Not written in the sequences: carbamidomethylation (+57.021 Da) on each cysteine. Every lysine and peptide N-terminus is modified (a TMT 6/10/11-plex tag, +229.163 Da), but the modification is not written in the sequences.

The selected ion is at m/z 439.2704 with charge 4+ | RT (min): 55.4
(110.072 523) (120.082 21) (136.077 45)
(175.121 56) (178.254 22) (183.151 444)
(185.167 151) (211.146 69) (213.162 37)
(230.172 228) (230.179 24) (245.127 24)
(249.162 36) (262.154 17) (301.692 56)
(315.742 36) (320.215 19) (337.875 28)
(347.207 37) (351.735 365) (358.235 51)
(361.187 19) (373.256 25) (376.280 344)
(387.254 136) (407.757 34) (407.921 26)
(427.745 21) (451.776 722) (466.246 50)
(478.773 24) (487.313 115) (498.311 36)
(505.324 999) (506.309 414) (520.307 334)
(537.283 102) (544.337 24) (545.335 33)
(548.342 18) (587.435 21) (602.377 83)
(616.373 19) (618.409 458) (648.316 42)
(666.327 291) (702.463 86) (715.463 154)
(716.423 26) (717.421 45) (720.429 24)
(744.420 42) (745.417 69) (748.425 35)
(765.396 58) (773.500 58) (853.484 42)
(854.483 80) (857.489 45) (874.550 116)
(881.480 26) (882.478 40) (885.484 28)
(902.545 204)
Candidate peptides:
- KDAEHPIEK (confidence 0.99)
Modifications: only the fixed ones
Theoretical neutral mass: 1753.0343 Da
Mass error: +10.4 ppm
Intensity explained: 70%
Precursor neutral mass: 1753.052 Da
Annotated peaks: 376.280 y(1) | 505.324 y(2) | 618.409 y(3) | 715.463 y(4) | 358.235 y(4)++ | 587.435 b(1) | 702.463 b(2) | 351.735 b(2)++ | 773.500 b(3) | 387.254 b(3)++ | 902.545 b(4) | 451.776 b(4)++ | 520.307 b(5)++ | 347.207 b(5)+++ | 487.313 y(2)-H2O | 616.373 b(7)-H2O++ | 874.550 a(4) | 183.151 PI-CO internal | 211.146 PI internal | 110.072 immonium H | 230.172 whole tag

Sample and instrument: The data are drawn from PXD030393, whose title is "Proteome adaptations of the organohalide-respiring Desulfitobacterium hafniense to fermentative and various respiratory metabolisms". Sample origin: Desulfitobacterium hafniense DCB-2. Proteins were cut into peptides with trypsin. The measurements used Orbitrap Fusion Lumos as the mass spectrometer and HCD for fragmentation.